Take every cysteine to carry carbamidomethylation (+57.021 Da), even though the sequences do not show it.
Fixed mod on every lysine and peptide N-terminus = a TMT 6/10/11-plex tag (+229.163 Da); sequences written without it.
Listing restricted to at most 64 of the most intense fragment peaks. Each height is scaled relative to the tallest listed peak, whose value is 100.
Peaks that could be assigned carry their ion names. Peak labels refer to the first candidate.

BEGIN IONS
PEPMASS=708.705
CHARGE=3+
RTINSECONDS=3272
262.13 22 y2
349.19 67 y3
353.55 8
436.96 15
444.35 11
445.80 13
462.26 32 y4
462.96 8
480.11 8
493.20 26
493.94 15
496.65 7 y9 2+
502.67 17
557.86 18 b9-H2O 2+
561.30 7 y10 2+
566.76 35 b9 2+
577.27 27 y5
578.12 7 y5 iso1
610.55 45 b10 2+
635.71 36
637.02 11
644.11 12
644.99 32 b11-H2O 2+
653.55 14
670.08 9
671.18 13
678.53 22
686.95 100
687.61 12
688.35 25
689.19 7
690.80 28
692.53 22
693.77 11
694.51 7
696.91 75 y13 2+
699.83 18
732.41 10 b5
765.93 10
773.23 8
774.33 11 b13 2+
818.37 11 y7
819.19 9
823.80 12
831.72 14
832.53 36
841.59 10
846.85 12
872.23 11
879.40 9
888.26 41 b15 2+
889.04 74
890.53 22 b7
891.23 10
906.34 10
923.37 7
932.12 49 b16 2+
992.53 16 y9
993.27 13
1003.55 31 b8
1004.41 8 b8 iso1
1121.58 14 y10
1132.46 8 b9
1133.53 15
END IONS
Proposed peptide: LSSSQGTIESSLQDISSR
Assignment confidence: 0.99
Modified residues: only the fixed ones
Theoretical neutral mass: 2123.0909 Da
Explained intensity: 45%
Bonds covered: 10 of 17
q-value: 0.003
Protein: Serine/threonine-protein kinase TBK1 (Tbk1, Q9WUN2)
Species: Mus musculus
Observed mass: 2123.093 Da

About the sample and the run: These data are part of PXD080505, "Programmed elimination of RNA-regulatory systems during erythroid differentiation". Species in the dataset: Homo sapiens and Mus musculus. The sample: material: sorted blood reticulocytes; method: TMT multiplexed, SPS-MS3 with FAIMS; fraction: BPRP fraction 03. Protease: trypsin. Fragmentation technique: CID. Fragment masses are of low resolution, good to about 0.5 m/z.